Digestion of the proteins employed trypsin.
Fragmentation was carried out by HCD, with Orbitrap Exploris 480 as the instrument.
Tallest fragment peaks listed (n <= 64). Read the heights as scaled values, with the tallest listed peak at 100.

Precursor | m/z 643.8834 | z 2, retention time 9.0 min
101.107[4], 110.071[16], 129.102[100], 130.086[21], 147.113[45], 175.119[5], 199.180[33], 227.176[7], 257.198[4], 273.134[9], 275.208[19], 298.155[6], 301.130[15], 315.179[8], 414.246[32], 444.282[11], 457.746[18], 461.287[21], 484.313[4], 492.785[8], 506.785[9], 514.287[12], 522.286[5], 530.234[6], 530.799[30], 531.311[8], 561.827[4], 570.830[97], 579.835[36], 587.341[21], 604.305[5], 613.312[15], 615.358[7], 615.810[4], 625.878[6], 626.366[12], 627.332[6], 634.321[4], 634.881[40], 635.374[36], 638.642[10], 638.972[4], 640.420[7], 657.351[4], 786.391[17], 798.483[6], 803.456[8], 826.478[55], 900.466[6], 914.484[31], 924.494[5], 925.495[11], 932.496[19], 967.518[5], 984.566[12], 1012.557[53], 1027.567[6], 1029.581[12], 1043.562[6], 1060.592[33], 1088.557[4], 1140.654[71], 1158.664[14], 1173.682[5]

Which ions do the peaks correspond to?
147.113 → y1
275.208 → y2
461.287 → y3
803.456 → y6
932.496 → y7
1060.592 → y8
530.799 → y8²⁺
1173.682 → y9
587.341 → y9²⁺
227.176 → b2
484.313 → b4
640.420 → b5
826.478 → b7
1012.557 → b8
506.785 → b8²⁺
1140.654 → b9
570.830 → b9²⁺
129.102 → y1-H2O
130.086 → y1-NH3
257.198 → y2-H2O
914.484 → y7-H2O
457.746 → y7-H2O²⁺
1043.562 → y8-NH3
522.286 → y8-NH3²⁺
561.827 → b9-H2O²⁺
199.180 → a2
798.483 → a7
984.566 → a8
634.881 → prec-H2O²⁺
635.374 → prec-NH3²⁺
315.179 → int WK
414.246 → int KER
101.107 → imm K

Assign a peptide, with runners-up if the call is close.
1) LLKERGEWKK [confident]

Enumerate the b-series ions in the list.
b2, b4, b5, b7, b8 and b9.

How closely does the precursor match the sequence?
Compared with the calculated m/z (643.8826), the error amounts to +1.2 ppm.

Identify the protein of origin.
Small basic protein (Amuc_0243, B2UMD7), residues 28 to 37.

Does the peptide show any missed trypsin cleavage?
n = 3; after K3, R5 and K9.